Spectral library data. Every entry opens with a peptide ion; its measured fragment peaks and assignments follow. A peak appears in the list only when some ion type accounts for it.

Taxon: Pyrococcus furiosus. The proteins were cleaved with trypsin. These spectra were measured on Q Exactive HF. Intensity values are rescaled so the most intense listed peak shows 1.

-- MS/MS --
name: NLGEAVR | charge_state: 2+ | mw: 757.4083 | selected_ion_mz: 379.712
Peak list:
531.289 (1.000) "y5+"
200.140 (0.886) "a2+"
175.119 (0.509) "y1+"
345.226 (0.219) "y3+"
258.109 (0.142) "internal GEA"
274.187 (0.138) "y2+"
474.267 (0.088) "y4+"
158.093 (0.083) "y1-NH3+"
228.135 (0.051) "b2+"
257.162 (0.042) "a3+"
112.087 (0.033) "imm. R-NH3"
Confidence: 99%

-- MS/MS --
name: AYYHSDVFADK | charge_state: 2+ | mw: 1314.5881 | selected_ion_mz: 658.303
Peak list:
136.076 (1.000) "imm. Y"
110.071 (0.702) "imm. H"
129.102 (0.557) "y1-H2O+"
207.113 (0.513) "a2+"
147.113 (0.389) "y1+"
333.177 (0.290) "y3+"
262.140 (0.209) "y2+"
130.086 (0.184) "y1-NH3+"
459.718 (0.176) "y8++"
120.082 (0.133) "imm. F"
301.130 (0.131) "internal YH"
781.368 (0.128) "y7+"
Confidence: 99%